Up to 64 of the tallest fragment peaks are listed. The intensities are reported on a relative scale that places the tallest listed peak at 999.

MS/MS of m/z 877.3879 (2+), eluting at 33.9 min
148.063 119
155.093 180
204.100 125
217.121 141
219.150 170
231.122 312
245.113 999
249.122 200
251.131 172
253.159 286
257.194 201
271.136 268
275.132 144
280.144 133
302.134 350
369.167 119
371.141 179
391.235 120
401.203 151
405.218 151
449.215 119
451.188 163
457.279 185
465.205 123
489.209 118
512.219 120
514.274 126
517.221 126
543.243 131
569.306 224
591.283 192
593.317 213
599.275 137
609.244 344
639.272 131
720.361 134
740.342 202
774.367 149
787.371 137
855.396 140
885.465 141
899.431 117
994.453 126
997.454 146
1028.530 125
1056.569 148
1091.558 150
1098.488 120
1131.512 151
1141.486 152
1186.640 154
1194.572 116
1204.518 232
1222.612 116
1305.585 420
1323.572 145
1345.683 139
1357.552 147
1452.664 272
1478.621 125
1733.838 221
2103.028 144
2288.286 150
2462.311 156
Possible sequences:
* DDMKHLWDYTFGPE - very likely, 90%
Mods: none | Formula: C80H108N18O25S | Calculated monoisotopic mass: 1752.7454 Da | Precursor error: +9.0 ppm | Intensity explained: 27% | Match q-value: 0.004 | Protein: Actin-related protein 2 (ACTR2, P61160) | Location: 83-96 | Organism: Homo sapiens | Observed mass: 1752.761 Da | Order not fixed by the main ion series: D1-L6, W7-Y9
Fragment annotation: 148.063 y1; 245.113 y2; 302.134 y3; 449.215 y4; 512.219 b8-H2O++; 609.244 b5-H2O; 740.342 b6; 1204.518 b9; 1305.585 b10; 1452.664 b11

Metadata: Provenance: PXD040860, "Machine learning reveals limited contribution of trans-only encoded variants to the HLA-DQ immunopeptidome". Taxonomy: Homo sapiens. Sample details: run type: fraction series; strain: IHW09063; material: HLA-homozygous B lymphoblastoid cells; medium: RPMI with 15% fetal bovine serum and sodium pyruvate; extract: HLA-DQ-bound peptides (SPVL3 antibody affinity eluate); fraction: RP-HPLC fraction 24. These are peptides measured without any protease digest. Data were collected on TripleTOF 5600.